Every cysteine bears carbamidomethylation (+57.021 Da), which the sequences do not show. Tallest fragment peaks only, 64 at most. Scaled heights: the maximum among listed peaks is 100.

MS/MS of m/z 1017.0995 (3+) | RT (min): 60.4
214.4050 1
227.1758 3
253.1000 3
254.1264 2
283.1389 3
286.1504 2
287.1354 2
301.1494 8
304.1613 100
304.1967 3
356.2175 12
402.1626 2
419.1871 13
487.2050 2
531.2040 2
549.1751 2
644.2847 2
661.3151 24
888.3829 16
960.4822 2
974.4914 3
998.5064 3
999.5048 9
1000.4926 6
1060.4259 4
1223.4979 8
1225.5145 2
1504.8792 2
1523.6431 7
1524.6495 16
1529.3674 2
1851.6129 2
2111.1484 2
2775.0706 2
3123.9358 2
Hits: none found

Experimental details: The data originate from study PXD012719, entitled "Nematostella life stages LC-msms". Biological source: Nematostella vectensis. Proteins were proteolysed with trypsin. Setup: Q Exactive, HCD.